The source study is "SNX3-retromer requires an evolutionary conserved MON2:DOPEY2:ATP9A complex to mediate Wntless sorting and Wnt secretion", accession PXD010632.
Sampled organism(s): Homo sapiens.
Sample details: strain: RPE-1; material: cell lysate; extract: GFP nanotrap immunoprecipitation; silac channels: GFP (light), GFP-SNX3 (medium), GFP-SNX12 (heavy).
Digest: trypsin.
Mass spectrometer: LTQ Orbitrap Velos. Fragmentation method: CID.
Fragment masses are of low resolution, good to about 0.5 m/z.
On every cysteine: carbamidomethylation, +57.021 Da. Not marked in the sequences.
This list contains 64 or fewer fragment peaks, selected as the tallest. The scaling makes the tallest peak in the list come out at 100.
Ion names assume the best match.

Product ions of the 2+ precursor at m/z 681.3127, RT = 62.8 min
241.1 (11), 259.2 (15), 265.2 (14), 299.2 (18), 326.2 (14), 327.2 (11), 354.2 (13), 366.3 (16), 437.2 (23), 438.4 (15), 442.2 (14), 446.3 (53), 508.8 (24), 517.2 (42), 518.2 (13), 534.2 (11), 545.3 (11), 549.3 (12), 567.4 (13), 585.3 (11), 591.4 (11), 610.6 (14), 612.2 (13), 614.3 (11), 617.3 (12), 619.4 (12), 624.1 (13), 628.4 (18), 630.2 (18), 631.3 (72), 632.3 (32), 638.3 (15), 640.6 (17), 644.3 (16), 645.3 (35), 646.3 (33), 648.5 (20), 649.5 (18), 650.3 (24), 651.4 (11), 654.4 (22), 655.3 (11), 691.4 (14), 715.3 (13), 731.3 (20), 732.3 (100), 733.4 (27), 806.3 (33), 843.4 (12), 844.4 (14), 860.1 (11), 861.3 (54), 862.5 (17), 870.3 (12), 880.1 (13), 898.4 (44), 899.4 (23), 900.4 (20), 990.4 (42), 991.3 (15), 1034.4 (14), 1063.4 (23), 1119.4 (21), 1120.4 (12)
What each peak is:
ion	m/z
y2	299.2
b3-H2O	354.2
y3	446.3
y4	517.2
y4 isotope	518.2
b5-H2O	612.2
b5	630.2
y5	631.3
y5 isotope	632.3
y6-NH3	715.3
b6	731.3
y6	732.3
y6 isotope	733.4
y7-H2O	843.4
y7	861.3
y7 isotope	862.5
b8-H2O	898.4
y8	990.4
y8 isotope	991.3
b9	1063.4
y9	1119.4
y9 isotope	1120.4
Assignment: ELEEETNAFNR[+10.0083]
Match confidence: 99%
Mods: a heavy SILAC label on R11; Formula: C50[13C]6H86N12[15N]4O23; Calculated monoisotopic mass: 1360.6134 Da; Precursor mass error: -1.9 ppm; Explained intensity: 50%; Backbone bonds with an ion: 8 of 10; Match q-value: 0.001; Stretches of unproven order: E1-L2, N10-R11